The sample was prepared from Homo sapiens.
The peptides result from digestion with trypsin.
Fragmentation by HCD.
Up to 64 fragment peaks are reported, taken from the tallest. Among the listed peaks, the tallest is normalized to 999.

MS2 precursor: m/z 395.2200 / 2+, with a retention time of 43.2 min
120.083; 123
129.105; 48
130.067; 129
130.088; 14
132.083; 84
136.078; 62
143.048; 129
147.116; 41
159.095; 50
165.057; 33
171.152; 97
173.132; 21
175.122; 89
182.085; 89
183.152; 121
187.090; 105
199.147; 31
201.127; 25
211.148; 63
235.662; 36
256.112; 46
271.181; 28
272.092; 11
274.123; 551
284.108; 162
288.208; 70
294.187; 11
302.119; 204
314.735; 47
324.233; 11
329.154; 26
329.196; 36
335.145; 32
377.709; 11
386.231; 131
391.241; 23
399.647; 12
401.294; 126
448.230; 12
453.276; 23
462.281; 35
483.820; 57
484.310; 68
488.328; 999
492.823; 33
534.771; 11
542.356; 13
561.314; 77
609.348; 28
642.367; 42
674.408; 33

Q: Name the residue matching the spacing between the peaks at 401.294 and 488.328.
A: They sit 87.034 apart, and that matches serine (S) (residue mass 87.032).

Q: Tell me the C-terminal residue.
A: Arginine, i.e. R.

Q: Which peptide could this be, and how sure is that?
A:
1. DWSIIR (confident)

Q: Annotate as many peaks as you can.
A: imm(W) (159.10), int. SI-CO (173.13), y1 (175.12), int. SI (201.13), y4-H2O++ (235.66), y2-NH3 (271.18), a2 (274.12), b2-H2O (284.11), y2 (288.21), b2 (302.12), y5-NH3++ (329.20), y3 (401.29), y4 (488.33), y5 (674.41)

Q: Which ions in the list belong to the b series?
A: b2.